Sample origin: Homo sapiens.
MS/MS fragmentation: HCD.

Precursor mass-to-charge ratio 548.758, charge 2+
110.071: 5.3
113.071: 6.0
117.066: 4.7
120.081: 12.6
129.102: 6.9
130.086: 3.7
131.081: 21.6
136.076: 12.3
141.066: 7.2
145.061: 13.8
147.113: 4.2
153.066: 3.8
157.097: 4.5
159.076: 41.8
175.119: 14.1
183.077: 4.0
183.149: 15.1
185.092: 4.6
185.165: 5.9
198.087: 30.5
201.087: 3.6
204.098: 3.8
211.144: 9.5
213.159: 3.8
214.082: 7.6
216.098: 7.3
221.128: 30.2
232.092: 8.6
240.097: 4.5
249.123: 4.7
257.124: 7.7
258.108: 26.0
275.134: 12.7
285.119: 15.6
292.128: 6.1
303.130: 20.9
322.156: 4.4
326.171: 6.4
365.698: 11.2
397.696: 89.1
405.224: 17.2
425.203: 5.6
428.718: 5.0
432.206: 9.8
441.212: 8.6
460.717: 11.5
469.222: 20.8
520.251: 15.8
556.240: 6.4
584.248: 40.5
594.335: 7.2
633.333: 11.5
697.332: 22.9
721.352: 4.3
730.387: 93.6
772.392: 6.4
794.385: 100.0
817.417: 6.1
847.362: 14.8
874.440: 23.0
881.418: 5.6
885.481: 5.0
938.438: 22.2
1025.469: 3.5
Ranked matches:
  ASGSPLDFM(+15.99)R (99%)
Formula: C46H73N13O16S | Bonds covered: 9 of 9 | Protein: Tigger transposable element-derived protein 5 (TIGD5, Q53EQ6) | Location: 441-450 | Observed mass: 1095.501 Da
Matched peaks:
110.071: 5.3 [?]
113.071: 6.0 [?]
117.066: 4.7 [int SG-CO]
120.081: 12.6 [imm F]
129.102: 6.9 [?]
130.086: 3.7 [?]
131.081: 21.6 [a(2)+]
136.076: 12.3 [?]
141.066: 7.2 [b(2)-H2O+]
145.061: 13.8 [int SG]
147.113: 4.2 [?]
153.066: 3.8 [?]
157.097: 4.5 [int SP-CO]
159.076: 41.8 [b(2)+]
175.119: 14.1 [y(1)+]
183.077: 4.0 [?]
183.149: 15.1 [int PL-CO]
185.092: 4.6 [int SP]
185.165: 5.9 [?]
198.087: 30.5 [b(3)-H2O+]
201.087: 3.6 [?]
204.098: 3.8 [?]
211.144: 9.5 [int PL]
213.159: 3.8 [?]
214.082: 7.6 [int SGS-H2O]
216.098: 7.3 [b(3)+]
221.128: 30.2 [?]
232.092: 8.6 [int SGS]
240.097: 4.5 [?]
249.123: 4.7 [?]
257.124: 7.7 [?]
258.108: 26.0 [?]
275.134: 12.7 [a(4)+]
285.119: 15.6 [b(4)-H2O+]
292.128: 6.1 [?]
303.130: 20.9 [b(4)+]
322.156: 4.4 [y(2)+]
326.171: 6.4 [int PLD]
365.698: 11.2 [y(6)-CH4SO++]
397.696: 89.1 [y(6)++]
405.224: 17.2 [y(3)-CH4SO+]
425.203: 5.6 [?]
428.718: 5.0 [?]
432.206: 9.8 [y(7)-H2O++]
441.212: 8.6 [y(7)++]
460.717: 11.5 [y(8)-H2O++]
469.222: 20.8 [y(3)+]
520.251: 15.8 [y(4)-CH4SO+]
556.240: 6.4 [?]
584.248: 40.5 [y(4)+]
594.335: 7.2 [?]
633.333: 11.5 [y(5)-CH4SO+]
697.332: 22.9 [y(5)+]
721.352: 4.3 [?]
730.387: 93.6 [y(6)-CH4SO+]
772.392: 6.4 [?]
794.385: 100.0 [y(6)+]
817.417: 6.1 [y(7)-CH4SO+]
847.362: 14.8 [?]
874.440: 23.0 [y(8)-CH4SO+]
881.418: 5.6 [y(7)+]
885.481: 5.0 [?]
938.438: 22.2 [y(8)+]
1025.469: 3.5 [y(9)+]